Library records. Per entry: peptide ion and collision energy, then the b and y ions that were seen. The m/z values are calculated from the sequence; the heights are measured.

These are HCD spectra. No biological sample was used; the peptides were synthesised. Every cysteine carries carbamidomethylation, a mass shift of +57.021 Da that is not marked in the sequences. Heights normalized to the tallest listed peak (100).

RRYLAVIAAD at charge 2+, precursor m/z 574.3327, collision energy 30
```text
507.814; 100 "b9^2"
472.295; 94 "b8^2"
436.777; 56 "b7^2"
380.235; 27 "b6^2"
205.082; 17 "y2"
759.462; 8 "b6"
276.119; 7 "y3"
330.701; 7 "b5^2"
943.584; 5 "b8"
872.547; 4 "b7"
134.045; 3 "y1"
313.210; 3 "b2"
660.394; 3 "b5"
389.203; 2 "y4"
476.273; 2 "b3"
488.271; 1 "y5"
589.357; 1 "b4"
```

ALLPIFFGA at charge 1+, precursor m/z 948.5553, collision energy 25
```text
651.350; 100 "y6"
802.486; 21 "b7"
655.418; 18 "b6"
764.434; 18 "y7"
395.265; 14 "b4"
859.508; 12 "b8"
508.349; 9 "b5"
298.213; 8 "b3"
```

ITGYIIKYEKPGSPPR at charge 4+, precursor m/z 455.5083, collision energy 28
```text
569.314; 100 "y15^3"
535.631; 42 "y14^3"
305.669; 26 "y6^2"
610.331; 22 "y6"
579.817; 16 "y10^2"
636.359; 15 "y11^2"
692.901; 10 "y12^2"
515.769; 7 "y9^2"
513.278; 6 "y5"
516.624; 6 "y13^3"
215.139; 5 "b2"
435.224; 5 "b4"
462.270; 5 "y12^3"
456.257; 4 "y4"
774.433; 4 "y13^2"
369.224; 3 "y3"
369.716; 3 "y7^2"
455.259; 3 "b12^3"
548.308; 2 "b5"
738.426; 2 "y7"
802.943; 2 "y14^2"
867.468; 2 "y8"
424.575; 1 "y11^3"
1030.532; 1 "y9"
```